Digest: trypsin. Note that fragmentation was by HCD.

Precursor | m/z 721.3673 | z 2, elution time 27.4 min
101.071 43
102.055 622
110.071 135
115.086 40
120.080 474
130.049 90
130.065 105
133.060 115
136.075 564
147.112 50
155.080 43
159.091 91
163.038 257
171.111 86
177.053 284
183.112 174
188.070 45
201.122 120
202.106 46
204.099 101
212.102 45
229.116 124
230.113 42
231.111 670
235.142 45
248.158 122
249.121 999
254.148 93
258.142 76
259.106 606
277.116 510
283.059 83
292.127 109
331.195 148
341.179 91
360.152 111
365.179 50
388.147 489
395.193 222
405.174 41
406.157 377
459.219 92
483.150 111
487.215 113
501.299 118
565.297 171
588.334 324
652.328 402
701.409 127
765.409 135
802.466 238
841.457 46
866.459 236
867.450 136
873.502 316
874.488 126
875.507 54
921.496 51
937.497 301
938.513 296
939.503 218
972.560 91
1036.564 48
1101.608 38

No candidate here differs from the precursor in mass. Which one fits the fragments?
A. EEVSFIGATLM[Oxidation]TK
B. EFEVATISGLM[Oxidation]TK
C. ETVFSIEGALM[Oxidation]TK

Answer: B
Matches (b and y ions) = 3 for A, 11 for B and 3 for C.

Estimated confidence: confident, 99%
Peak labels: 147.112 y_1 | 248.158 y_2 | 395.193 y_3 | 565.297 y_5 | 652.328 y_6 | 765.409 y_7 | 866.459 y_8 | 937.497 y_9 | 1036.564 y_10 | 277.116 b_2 | 406.157 b_3 | 331.195 y_3-CH4SO | 501.299 y_5-CH4SO | 588.334 y_6-CH4SO | 701.409 y_7-CH4SO | 802.466 y_8-CH4SO | 873.502 y_9-CH4SO | 972.560 y_10-CH4SO | 1101.608 y_11-CH4SO | 259.106 b_2-H2O | 388.147 b_3-H2O | 487.215 b_4-H2O | 102.055 a_1 | 249.121 a_2 | 171.111 internal VA | 183.112 internal IS-H2O | 201.122 internal IS | 229.116 internal EV | 258.142 internal ISG | 405.174 internal SGLM[Oxidation] | 120.080 imm. F